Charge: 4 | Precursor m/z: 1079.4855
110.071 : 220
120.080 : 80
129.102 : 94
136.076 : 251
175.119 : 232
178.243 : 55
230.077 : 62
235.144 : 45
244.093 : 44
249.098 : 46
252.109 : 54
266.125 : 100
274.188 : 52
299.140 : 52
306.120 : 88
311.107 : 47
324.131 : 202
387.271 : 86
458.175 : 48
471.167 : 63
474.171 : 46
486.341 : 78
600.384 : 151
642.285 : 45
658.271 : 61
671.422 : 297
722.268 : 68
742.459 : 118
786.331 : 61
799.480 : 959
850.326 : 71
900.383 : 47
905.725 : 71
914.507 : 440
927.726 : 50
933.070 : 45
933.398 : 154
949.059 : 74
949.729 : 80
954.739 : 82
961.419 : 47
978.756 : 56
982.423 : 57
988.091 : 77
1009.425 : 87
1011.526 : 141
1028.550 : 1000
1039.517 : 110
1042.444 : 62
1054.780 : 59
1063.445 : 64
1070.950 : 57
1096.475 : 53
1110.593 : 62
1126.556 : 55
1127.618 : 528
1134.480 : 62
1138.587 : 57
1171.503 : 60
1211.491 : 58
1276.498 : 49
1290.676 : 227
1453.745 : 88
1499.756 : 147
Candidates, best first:
1. GEHM[+15.9949]NHQFYDNEQDKIHQHFFM[+31.9898]YYVNDGAANVLVR | fair
Precursor neutral mass: 4313.913 Da
Ions assigned:
175.119	y1 +R
274.188	y2 +V
387.271	y3 +L
486.341	y4 +V
600.384	y5 +N
671.422	y6 +A
742.459	y7 +A
799.480	y8 +G
914.507	y9 +D
1028.550	y10 +N
1127.618	y11 +V
1290.676	y12 +Y
1453.745	y13 +Y
324.131	b3 +GEH
471.167	b4 +M[+15.9949]
722.268	b6 +NH
850.326	b7 +Q
1134.480	b18 2+
900.383	b21 3+ +HFF
954.739	b22 3+ +M[+31.9898]
1063.445	b24 3+ +YY
1011.526	y10-NH3
1110.593	y11-NH3
306.120	b3-H2O
658.271	b6-CH4SO
786.331	b7-CH4SO
933.398	b8-CH4SO
1211.491	b10-CH4SO
230.077	internal DN
244.093	internal NE
252.109	internal NH
266.125	internal HQ
311.107	internal FM[+31.9898]
458.175	internal FFM[+31.9898]
474.171	internal FM[+31.9898]Y
110.071	imm H
120.080	imm F
136.076	imm Y

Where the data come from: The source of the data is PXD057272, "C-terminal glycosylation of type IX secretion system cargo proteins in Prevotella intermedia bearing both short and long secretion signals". This sample is of Prevotella intermedia ATCC 25611 = DSM 20706 origin. Sample conditions: strain: ATCC 25611; medium: brain-heart infusion and tryptic soy broth with hemin, vitamin K and cysteine; time: 24 h growth. Cleaved with trypsin. The experiment used Orbitrap Fusion Lumos as its mass spectrometer.